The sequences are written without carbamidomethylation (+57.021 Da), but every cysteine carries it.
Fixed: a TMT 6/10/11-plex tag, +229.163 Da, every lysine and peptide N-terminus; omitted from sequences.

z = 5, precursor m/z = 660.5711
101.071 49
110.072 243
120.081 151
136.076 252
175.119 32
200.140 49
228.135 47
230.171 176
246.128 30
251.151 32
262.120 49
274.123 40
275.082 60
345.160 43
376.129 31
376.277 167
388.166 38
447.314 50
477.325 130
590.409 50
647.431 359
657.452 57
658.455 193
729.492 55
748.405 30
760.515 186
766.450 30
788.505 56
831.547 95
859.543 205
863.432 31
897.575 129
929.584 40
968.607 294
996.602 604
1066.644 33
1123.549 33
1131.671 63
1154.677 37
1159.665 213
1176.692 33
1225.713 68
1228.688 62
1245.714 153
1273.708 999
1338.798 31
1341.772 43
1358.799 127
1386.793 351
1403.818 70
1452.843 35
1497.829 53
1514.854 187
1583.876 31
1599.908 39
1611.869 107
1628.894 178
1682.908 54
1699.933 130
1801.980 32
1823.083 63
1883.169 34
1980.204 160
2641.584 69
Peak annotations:
- 376.277: y1 +K
- 477.325: y2 +T
- 590.409: y3 +L
- 647.431: y4 +G
- 760.515: y5 +L
- 897.575: y6 +H
- 1154.677: y8 +EQ
- 1225.713: y9 +A
- 1338.798: y10 +L
- 1452.843: y11 +N
- 1599.908: y12 +F
- 788.505: b3 +KSN
- 859.543: b4 +A
- 996.602: b5 +H
- 1159.665: b6 +Y
- 1273.708: b7 +N
- 1386.793: b8 +L
- 1514.854: b9 +Q
- 1628.894: b10 +N
- 1699.933: b11 +A
- 1497.829: b9-NH3
- 1611.869: b10-NH3
- 1682.908: b11-NH3
- 831.547: a4
- 968.607: a5
- 1131.671: a6
- 1245.714: a7
- 1358.799: a8
- 200.140: int NL-CO
- 228.135: int NL
- 251.151: int HL
- 262.120: int FN
- 101.071: imm Q
- 110.072: imm H
- 120.081: imm F
- 136.076: imm Y
- 230.171: cleaved tag
Rank 1: KSNAHYNLQNAFNLAEQHLGLTK
Reliability: confident
PTMs: only the fixed ones; Molecular formula: C139[13C]12H239N38[15N]3O41; Mass error: +0.0 ppm; Cleavages seen: 19 of 22; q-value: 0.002; Source protein: Spectrin beta chain, non-erythrocytic 1 (SPTBN1, Q01082); Protein's organism: Homo sapiens; Stretches of unproven order: K1-N3, E16-Q17

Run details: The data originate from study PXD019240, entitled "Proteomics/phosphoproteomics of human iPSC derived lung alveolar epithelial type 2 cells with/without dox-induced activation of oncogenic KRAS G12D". Organism: Homo sapiens. The sample: strain: iPSC line with NKX2-1 GFP and SFTPC tdTomato reporters; material: iPSC-derived alveolar epithelial type 2 cells; genotype: doxycycline-inducible KRAS G12D in AAVS1; extract: whole proteome; tmt mix: doxycycline vs vehicle. Proteolysis: trypsin. Instrument | Q Exactive HF-X. Where isotope peaks gave a fragment's charge, it was converted to its singly charged m/z.